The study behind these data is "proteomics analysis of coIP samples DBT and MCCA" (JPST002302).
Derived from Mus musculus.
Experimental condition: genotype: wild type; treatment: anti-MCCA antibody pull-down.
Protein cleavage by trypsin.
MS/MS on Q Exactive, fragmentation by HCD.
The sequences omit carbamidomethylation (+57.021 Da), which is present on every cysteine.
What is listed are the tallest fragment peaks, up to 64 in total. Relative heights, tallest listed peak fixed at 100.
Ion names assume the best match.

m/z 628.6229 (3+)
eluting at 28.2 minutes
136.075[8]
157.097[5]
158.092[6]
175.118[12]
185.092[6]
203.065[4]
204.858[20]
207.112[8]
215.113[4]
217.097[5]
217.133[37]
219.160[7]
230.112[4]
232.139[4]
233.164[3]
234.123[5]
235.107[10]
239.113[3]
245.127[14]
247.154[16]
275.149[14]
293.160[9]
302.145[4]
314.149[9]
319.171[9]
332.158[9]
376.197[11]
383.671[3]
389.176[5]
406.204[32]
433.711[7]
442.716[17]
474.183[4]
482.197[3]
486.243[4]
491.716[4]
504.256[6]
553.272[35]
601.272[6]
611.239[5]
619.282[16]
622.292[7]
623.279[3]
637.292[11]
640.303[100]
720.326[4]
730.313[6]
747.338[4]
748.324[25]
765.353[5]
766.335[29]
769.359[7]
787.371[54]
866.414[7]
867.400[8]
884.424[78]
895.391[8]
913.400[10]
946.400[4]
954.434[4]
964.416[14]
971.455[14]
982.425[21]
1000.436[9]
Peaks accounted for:
ion	m/z
y1 +R	175.118
y2 +G	232.139
y3 +S	319.171
y4 +S	406.204
y5 +F	553.272
y6 +S	640.303
y7 +F	787.371
y8 +P	884.424
y8^2+	442.716
y9 +S	971.455
b1 +[Carbamyl]-L	157.097
b8	1000.436
y1-17	158.092
y2-17	215.113
y3-17	302.145
y4-17	389.176
y6-18	622.292
y6-17	623.279
y7-18	769.359
y8-18	866.414
y8-17	867.400
y8-18^2+	433.711
y9-17	954.434
b8-18	982.425
b8-18^2+	491.716
internal SP	185.092
internal FS-28	207.112
internal FS-18	217.097
internal PF-28	217.133
internal TQ	230.112
internal FS	235.107
internal HT	239.113
internal PF	245.127
internal FSP-18	314.149
internal FSP	332.158
internal HTQD	482.197
Sequence: [Carbamyl]-LHTQDQFSPFSFSSGR - 0.80 or other - 0.20
Precursor neutral mass: 1882.847 Da